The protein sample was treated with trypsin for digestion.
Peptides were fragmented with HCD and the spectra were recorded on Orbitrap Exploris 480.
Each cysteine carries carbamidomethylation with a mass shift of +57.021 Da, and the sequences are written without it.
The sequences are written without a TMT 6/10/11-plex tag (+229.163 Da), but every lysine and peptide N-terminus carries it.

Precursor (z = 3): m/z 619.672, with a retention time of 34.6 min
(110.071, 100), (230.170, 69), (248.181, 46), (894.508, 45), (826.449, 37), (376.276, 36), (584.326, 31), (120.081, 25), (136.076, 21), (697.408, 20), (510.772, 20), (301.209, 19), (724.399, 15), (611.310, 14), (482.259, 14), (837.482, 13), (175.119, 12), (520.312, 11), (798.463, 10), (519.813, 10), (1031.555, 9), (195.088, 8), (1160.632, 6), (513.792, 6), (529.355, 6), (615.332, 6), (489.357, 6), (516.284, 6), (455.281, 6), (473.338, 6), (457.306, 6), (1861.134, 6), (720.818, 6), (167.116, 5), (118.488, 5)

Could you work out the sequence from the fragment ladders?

Precursor at m/z 619.672 and 3+, hence neutral mass 1855.994 Da.

y-ion series, C-terminus onward, starting at 19.018 (water plus a proton):
y1 175.119: +156.101 = R
y? 611.310: +436.191 = residues left unassigned
y? 724.399: +113.089 = L/I
y? 837.482: +113.083 = L/I
y? 894.508: +57.026 = G
y? 1031.555: +137.047 = H
Difference between MH+ and the last y ion: 825.45 = residues left unassigned

b series, read from the N-terminus, beginning at a proton (1.007):
b1 301.209: +300.202 = A with the terminal +229.16
b3 455.281: +154.072 = a gap that could be G + P
b4 584.326: +129.045 = E
b5 697.408: +113.082 = L/I
b6 826.449: +129.041 = E

What the steps support is A{154.072}ELEHGLL{436.191}R; they leave the rest open. L stands for leucine or isoleucine, which have the same mass.

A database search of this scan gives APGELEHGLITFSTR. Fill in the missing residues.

Gap 154.072 -> PG (154.074)
Gap 436.191 -> TFST (436.196)
The whole peptide comes to 1856.000 Da, against 1855.994 measured.

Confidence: confident
Annotated peaks: y_1 (175.119), y_5 (611.310), y_6 (724.399), y_7 (837.482), y_8 (894.508), y_9 (1031.555), y_9++ (516.284), b_1 (301.209), b_3 (455.281), b_4 (584.326), b_5 (697.408), b_6 (826.449), b_7++ (482.259), b_8++ (510.772), HG internal (195.088), imm(H) (110.071), imm(F) (120.081), intact tag (230.170)